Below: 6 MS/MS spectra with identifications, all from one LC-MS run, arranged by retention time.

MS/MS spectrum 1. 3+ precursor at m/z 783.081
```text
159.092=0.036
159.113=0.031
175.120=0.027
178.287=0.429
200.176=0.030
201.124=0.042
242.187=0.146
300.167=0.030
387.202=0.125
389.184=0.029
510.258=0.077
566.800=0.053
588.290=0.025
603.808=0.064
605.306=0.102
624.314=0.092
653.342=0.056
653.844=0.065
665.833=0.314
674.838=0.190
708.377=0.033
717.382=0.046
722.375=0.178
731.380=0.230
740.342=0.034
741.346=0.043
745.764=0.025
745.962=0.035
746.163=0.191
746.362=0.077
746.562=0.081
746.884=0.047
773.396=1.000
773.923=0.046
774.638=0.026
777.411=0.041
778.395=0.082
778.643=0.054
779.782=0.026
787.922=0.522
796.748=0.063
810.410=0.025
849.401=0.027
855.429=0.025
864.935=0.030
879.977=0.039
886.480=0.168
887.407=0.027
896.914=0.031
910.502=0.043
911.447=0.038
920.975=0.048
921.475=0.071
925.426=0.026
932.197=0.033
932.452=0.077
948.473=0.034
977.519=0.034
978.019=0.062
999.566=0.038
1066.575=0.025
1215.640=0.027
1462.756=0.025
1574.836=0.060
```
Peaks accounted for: y1 +R (175.120); y5 (605.306); y7 +PA (773.396); y7^2+ (387.202); y8 +L (886.480); y9 +L (999.566); y11 +DT (1215.640); b7 (849.401); b8 +V (948.473); b9^2+ +A (510.258); b10^2+ +L (566.800); b11^2+ +D (624.314); b12^2+ +T (674.838); b13^2+ +L (731.380); b14 +L (1574.836); b14^2+ (787.922); b12-H2O^2+ (665.833); b13-H2O^2+ (722.375); parent-NH3^3+ (777.411)
Rank 1: FIGHEQHVALDTLLPAPEFGR
Certainty: secure, 99%
Calculated monoisotopic mass: 2346.2121 Da

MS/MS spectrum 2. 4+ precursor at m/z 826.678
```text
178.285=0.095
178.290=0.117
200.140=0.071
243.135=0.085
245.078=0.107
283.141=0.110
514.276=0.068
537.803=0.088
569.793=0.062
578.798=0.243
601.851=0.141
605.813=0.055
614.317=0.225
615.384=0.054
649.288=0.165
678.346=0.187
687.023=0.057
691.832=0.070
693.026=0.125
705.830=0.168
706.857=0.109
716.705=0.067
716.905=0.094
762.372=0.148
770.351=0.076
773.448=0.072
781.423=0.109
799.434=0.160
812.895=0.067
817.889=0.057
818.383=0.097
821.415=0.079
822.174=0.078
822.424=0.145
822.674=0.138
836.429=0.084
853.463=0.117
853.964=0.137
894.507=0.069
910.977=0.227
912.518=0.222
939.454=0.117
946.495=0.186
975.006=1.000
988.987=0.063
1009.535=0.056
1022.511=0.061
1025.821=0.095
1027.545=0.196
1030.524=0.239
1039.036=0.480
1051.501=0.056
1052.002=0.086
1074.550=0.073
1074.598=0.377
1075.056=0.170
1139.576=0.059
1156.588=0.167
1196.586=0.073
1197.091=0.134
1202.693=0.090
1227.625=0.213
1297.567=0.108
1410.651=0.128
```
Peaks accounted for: y5 (615.384); y10 (1074.598); y10^2+ (537.803); y11 +K (1202.693); y11^2+ (601.851); y13^2+ +MV (716.905); y14^2+ +L (773.448); y15^2+ +C[Carbamidomethyl] (853.463); y16^2+ +D (910.977); y17^2+ +A (946.495); y18^2+ +G (975.006); y19^2+ +Q (1039.036); y19^3+ (693.026); y20^2+ +A (1074.550); y20^3+ (716.705); y22^2+ +DE (1196.586); b7 (799.434); b8 +L (912.518); b9 +D (1027.545); b9^2+ (514.276); b10 +E (1156.588); b10^2+ (578.798); b11 +A (1227.625); b11^2+ (614.317); b12^2+ +Q (678.346); b13^2+ +G (706.857); b19^2+ (1051.501); y19-NH3^2+ (1030.524); b7-H2O (781.423); b8-H2O (894.507); b9-H2O (1009.535); b10-H2O^2+ (569.793); parent-H2O^4+ (822.174); parent-NH3^4+ (822.424); DE internal (245.078); parent-NH3^4+ M+1 (822.674); y15^2+ M+1 (853.964); b19^2+ M+1 (1052.002); y20^2+ M+1 (1075.056); y22^2+ M+1 (1197.091)
Rank 1: EAIRESLLDEAQGADC[Carbamidomethyl]LMVKPAGAYLDIVR
Certainty: probable, 90%
Calculated monoisotopic mass: 3302.6639 Da

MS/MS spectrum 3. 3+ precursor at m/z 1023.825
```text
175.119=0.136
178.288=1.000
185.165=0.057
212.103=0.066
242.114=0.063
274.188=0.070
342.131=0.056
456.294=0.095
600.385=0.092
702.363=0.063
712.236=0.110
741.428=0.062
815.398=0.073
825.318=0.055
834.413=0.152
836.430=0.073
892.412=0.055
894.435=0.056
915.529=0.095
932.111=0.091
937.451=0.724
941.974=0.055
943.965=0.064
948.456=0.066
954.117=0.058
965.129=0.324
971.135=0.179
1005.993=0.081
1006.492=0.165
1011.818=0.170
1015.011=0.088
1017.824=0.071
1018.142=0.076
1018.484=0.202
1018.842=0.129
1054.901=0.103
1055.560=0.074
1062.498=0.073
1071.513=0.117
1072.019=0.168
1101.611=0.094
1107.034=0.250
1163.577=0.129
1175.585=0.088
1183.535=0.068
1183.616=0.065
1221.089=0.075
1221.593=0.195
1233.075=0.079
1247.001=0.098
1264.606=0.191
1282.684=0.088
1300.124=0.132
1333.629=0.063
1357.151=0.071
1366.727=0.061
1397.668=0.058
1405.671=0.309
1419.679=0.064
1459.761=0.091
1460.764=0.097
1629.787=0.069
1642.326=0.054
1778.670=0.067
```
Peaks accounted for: y1 +R (175.119); y5 (600.385); y8 +SLD (915.529); y9 +W (1101.611); y11 +HQ (1366.727); y16^2+ (1005.993); y17^2+ +M (1071.513); y18^2+ +A (1107.034); y19^2+ +I (1163.577); y20^2+ +D (1221.089); y21^2+ +S (1264.606); y22^2+ +A (1300.124); y23^2+ +N (1357.151); y24^2+ +P (1405.671); y24^3+ (937.451); y25^3+ +T (971.135); b3-H2O (242.114); parent-H2O^3+ (1017.824); parent-NH3^3+ (1018.142); y16^2+ M+1 (1006.492); parent-NH3^3+ M+1 (1018.484); y17^2+ M+1 (1072.019); y20^2+ M+1 (1221.593)
Rank 1: ASTPNASDIAMENNTWHQWSLDAILQR
Certainty: secure, 99%
Calculated monoisotopic mass: 3068.4410 Da

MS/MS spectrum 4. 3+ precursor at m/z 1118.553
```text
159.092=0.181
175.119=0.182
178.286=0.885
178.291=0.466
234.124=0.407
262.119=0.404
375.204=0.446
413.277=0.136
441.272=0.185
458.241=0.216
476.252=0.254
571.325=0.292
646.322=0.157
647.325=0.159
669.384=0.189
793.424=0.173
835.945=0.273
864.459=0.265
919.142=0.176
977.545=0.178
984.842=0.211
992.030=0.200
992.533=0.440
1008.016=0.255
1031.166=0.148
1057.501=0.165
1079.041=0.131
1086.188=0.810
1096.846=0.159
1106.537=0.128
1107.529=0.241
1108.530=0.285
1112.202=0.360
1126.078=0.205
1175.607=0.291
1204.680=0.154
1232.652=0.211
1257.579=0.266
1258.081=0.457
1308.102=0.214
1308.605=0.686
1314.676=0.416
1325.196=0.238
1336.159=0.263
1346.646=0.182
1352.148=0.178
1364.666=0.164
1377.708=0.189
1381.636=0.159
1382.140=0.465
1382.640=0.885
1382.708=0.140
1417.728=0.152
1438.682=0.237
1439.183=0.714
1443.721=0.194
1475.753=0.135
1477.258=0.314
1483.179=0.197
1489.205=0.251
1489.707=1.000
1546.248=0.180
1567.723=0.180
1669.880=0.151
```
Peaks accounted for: y1 +R (175.119); y7 (793.424); y8 +A (864.459); y9 +L (977.545); y20^2+ (1126.078); y21^2+ +V (1175.607); y26^2+ (1417.728); b26^2+ (1352.148); b25-NH3^2+ (1308.102)
Rank 1: TDTSDADGQIVEERPVTFSAEQLAAALDTFR
Certainty: probable, 90%
Calculated monoisotopic mass: 3352.6059 Da
Probable second peptide in the scan: NFITLFTGNETSDTWFNAAIAM[Oxidation]NKPWSEK/3 at m/z 1117.20, with b2 (262.119); b3 (375.204); b4 (476.252); y5 (646.322); y9 (1106.537)

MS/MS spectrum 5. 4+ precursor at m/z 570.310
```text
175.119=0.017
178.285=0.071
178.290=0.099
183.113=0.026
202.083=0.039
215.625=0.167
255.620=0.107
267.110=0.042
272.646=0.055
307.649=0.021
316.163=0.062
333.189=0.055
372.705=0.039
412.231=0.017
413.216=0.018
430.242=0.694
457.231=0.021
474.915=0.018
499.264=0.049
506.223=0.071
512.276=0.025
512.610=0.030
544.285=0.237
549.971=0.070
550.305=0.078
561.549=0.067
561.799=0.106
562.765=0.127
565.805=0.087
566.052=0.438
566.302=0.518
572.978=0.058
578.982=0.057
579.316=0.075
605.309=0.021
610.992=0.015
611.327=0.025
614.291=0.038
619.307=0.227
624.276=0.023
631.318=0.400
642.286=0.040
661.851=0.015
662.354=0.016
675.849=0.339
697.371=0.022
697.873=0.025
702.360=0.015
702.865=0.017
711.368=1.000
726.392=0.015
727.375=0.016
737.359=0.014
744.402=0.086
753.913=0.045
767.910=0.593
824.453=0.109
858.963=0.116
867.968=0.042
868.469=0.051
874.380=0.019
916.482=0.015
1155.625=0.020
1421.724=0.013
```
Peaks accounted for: y1 +R (175.119); y3 +SA (333.189); y4 +P (430.242); y4^2+ (215.625); y5 +N (544.285); y5^2+ (272.646); y6 +S (631.318); y6^2+ (316.163); y7 +L (744.402); y7^2+ (372.705); b2 +HE (267.110); b7 (874.380); b8^2+ +H (506.223); b9^2+ +L (562.765); b10^2+ +L (619.307); b11^2+ +L (675.849); b12 +A (1421.724); b12^2+ (711.368); b13^2+ +L (767.910); b13^3+ (512.276); b14^2+ +L (824.453); b14^3+ (549.971); b15^2+ +S (867.968); b15^3+ (578.982); y4-H2O (412.231); y4-NH3 (413.216); y6-NH3 (614.291); y6-NH3^2+ (307.649); y7-H2O (726.392); y7-NH3 (727.375); b12-H2O^2+ (702.360); b15-H2O^2+ (858.963); b16-NH3^2+ (916.482); parent-H2O^4+ (565.805); parent-NH3^4+ (566.052); SN internal (202.083); b13^3+ M+1 (512.610); b14^3+ M+1 (550.305); parent-NH3^4+ M+1 (566.302); b15^3+ M+1 (579.316); b12-H2O^2+ M+1 (702.865); b15^2+ M+1 (868.469)
Rank 1: HEFMTVEHLLLALLSNPSAR
Certainty: secure, 99%
Calculated monoisotopic mass: 2277.1940 Da

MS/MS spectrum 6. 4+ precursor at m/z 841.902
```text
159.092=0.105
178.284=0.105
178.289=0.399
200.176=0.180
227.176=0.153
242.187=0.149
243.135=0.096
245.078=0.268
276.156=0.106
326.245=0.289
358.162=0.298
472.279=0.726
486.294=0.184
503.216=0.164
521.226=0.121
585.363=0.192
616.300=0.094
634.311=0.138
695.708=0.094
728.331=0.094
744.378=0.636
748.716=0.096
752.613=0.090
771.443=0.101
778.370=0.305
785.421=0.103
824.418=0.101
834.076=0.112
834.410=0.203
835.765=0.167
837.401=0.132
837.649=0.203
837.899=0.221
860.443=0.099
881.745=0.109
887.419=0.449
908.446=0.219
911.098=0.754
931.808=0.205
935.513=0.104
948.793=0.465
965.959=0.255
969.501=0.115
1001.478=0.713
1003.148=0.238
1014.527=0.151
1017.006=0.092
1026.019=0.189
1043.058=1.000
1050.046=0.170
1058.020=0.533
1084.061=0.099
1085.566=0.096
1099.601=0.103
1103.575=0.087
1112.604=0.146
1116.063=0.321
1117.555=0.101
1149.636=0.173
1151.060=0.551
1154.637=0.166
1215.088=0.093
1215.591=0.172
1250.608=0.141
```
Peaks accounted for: y13^2+ (778.370); y15^2+ +FI (908.446); y16^2+ +D (965.959); y17^2+ +A (1001.478); y18^2+ +I (1058.020); y19^2+ +W (1151.060); y20^2+ +Q (1215.088); y21^2+ +A (1250.608); y21^3+ (834.076); y22^3+ +C[Carbamidomethyl] (887.419); y23^3+ +A (911.098); y24^3+ +L (948.793); y25^3+ +Y (1003.148); y25^4+ (752.613); b2 +ED (245.078); b3 +L (358.162); b4 +Y (521.226); b5 +L (634.311); b4-H2O (503.216); b5-H2O (616.300); parent-H2O^4+ (837.401); parent-NH3^4+ (837.649); imm W (159.092); y21^3+ M+1 (834.410); parent-NH3^4+ M+1 (837.899); y20^2+ M+1 (1215.591)
Rank 1: EDLYLAC[Carbamidomethyl]AQWIADFIGEQFRPHAEEAER
Certainty: probable, 90%
Calculated monoisotopic mass: 3363.5619 Da

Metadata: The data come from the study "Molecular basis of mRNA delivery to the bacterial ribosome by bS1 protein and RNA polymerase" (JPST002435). Species: Escherichia coli. The sample: fraction: peptide SEC fraction 7. Enzyme: trypsin. Instrument: Orbitrap Fusion Lumos; fragmentation: HCD.